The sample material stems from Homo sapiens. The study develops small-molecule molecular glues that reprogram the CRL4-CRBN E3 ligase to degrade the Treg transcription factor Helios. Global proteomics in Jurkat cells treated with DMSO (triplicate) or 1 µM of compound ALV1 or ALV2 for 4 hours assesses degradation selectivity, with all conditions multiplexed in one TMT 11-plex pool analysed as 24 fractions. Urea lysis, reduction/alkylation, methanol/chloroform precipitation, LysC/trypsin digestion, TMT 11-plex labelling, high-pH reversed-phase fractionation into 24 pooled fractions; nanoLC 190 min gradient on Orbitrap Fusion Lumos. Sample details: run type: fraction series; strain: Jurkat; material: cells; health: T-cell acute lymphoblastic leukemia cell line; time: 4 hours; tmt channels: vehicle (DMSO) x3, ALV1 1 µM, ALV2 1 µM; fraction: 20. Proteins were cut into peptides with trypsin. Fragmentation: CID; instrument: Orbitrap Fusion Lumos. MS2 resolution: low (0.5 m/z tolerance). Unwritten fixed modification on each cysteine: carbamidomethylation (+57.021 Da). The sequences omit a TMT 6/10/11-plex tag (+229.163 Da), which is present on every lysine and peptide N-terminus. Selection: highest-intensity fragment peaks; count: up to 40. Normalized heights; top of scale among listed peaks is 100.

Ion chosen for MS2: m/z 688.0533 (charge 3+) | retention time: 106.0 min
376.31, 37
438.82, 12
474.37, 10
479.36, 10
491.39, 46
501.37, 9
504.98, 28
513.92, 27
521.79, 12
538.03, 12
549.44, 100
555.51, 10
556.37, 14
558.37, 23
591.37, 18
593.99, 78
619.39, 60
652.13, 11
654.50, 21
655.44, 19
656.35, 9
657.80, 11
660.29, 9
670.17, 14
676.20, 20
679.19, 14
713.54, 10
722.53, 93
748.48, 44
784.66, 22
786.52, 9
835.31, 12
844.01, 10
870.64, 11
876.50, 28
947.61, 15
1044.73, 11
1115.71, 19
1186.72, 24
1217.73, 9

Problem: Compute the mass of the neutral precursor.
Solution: (m/z − 1.00728) × 3 = 2061.138 Da.

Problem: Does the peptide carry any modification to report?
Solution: Negative.

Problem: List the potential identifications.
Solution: LLVVSESSAAQEQDK
ID confidence: almost certain

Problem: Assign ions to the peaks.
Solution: 376.31 (y1), 491.39 (y2), 619.39 (y3), 748.48 (y4), 876.50 (y5), 438.82 (y5 2+), 947.61 (y6), 555.51 (b3), 654.50 (b4), 870.64 (b6), 479.36 (b7 2+), 1044.73 (b8), 1115.71 (b9), 558.37 (b9 2+), 1186.72 (b10), 593.99 (b10 2+), 657.80 (b11 2+), 722.53 (b12 2+), 786.52 (b13 2+), 844.01 (b14 2+), 513.92 (b8-H2O 2+), 549.44 (b9-H2O 2+), 474.37 (y6 2+ or y2-NH3), 713.54 (a5 or b12-H2O 2+)

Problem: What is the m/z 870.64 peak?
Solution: Assignment for m/z 870.64: b6, i.e. the first 6 residues (LLVVSE), charge 1+.